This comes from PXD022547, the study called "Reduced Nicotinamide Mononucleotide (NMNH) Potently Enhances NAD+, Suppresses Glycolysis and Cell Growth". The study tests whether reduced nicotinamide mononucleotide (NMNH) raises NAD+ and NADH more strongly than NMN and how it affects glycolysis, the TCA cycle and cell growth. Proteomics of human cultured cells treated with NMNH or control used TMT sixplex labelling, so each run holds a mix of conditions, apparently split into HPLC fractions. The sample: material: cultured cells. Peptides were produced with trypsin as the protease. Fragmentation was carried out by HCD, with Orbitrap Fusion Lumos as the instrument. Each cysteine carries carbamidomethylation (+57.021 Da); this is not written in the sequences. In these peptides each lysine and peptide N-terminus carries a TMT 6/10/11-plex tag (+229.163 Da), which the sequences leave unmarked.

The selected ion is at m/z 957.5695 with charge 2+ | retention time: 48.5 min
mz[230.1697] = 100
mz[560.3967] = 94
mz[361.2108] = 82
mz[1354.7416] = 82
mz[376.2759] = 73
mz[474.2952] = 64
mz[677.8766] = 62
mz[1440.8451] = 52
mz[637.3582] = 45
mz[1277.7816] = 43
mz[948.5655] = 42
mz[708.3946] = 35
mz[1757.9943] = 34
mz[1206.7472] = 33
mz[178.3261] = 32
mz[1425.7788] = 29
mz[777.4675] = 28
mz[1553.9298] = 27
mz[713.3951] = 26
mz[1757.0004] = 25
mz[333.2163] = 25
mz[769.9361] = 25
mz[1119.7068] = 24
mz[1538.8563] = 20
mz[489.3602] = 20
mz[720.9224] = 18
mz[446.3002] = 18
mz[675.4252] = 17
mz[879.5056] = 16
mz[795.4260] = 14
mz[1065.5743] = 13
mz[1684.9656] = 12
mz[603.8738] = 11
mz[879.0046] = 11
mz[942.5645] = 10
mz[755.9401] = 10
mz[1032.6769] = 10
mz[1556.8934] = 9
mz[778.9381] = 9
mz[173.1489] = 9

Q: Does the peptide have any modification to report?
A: No reportable modification.

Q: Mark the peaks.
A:
376.2759  y1
489.3602  y2
560.3967  y3
675.4252  y4
1032.6769  y5
1119.7068  y6
1206.7472  y7
603.8738  y7++
1277.7816  y8
1440.8451  y9
720.9224  y9++
1553.9298  y10
777.4675  y10++
361.2108  b1
474.2952  b2
637.3582  b3
708.3946  b4
795.4260  b5
1354.7416  b8
677.8766  b8++
1425.7788  b9
713.3951  b9++
1538.8563  b10
769.9361  b10++
333.2163  a1
446.3002  a2
948.5655  parent-H2O++
230.1697  cleaved tag

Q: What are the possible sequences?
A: MIYASSKDAIK - 0.99

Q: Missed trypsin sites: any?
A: Missed cleavage count: 1; located after K7.

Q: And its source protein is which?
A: Cofilin-1 (CFL1, P23528), residues 115 to 125 (other genes whose proteins hold it: 2).

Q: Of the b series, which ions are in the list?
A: b1, b2, b3, b4, b5, b8, b9 and b10.

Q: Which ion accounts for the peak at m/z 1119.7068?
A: For m/z 1119.7068, the assignment is y6: the last 6 residues (SKDAIK), charge 1+.